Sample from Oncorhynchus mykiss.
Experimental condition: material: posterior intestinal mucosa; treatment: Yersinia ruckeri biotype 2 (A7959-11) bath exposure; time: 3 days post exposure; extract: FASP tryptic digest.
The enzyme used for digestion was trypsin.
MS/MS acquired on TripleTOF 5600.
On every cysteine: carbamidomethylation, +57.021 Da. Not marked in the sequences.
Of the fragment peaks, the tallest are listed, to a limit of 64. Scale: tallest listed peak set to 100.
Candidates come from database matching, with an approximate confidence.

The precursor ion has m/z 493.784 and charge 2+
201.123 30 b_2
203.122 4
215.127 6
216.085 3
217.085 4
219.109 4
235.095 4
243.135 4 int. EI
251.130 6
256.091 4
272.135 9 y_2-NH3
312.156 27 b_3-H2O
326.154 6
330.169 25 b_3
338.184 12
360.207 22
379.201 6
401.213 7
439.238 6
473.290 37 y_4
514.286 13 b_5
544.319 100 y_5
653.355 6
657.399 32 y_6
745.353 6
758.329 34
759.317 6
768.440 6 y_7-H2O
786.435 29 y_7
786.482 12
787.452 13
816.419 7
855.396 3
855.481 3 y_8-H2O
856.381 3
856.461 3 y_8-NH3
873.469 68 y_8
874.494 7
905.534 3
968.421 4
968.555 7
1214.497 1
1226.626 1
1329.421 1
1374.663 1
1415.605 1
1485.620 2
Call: LSEIALANR, probability 99%
Modifications: none
Calculated mass: 985.5556 Da
Backbone bonds with an ion: 5 of 8
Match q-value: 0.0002
Measured neutral mass: 985.553 Da